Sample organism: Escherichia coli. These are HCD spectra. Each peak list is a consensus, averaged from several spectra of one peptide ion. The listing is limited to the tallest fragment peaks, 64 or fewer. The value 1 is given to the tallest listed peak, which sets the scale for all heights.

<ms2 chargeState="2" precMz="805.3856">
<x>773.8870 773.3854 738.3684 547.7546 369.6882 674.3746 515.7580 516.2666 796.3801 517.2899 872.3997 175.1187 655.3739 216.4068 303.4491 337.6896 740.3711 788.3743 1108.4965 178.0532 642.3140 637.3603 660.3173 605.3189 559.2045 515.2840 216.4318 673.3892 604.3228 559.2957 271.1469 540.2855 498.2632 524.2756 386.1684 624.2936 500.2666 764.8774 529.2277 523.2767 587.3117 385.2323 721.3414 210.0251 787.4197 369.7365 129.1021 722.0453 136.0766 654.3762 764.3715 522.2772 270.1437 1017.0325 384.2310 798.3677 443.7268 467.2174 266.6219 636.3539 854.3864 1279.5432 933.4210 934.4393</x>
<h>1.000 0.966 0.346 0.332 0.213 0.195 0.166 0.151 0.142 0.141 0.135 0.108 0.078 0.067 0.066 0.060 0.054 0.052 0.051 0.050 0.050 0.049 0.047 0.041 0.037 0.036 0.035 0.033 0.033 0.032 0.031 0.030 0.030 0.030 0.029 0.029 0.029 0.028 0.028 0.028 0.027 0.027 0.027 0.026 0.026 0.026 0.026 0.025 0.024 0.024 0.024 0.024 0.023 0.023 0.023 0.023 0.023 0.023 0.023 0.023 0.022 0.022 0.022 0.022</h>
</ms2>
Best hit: LSISDGSPDPYM(ox)RR (0.90)
Mods: oxidation on M12
Intensity explained: 68%
Cleavages seen: 5 of 13
Fragment matches: 136.0766 imm Y, 175.1187 y1, 467.2174 y7-NH3^2+, 515.7580 y9-CH4SO^2+, 516.2666 b5, 547.7546 y9^2+, 624.2936 y4-NH3, 642.3140 b7-H2O, 660.3173 b7, 674.3746 y5-CH4SO, 721.3414 y5-NH3, 738.3684 y5, 773.3854 precursor-CH4SO^2+, 773.8870 precursor-CH4SO^2+ M+1, 796.3801 precursor-H2O^2+, 854.3864 b9-H2O, 872.3997 b9, 933.4210 y7-NH3, 934.4393 y7-NH3 M+1, 1279.5432 b12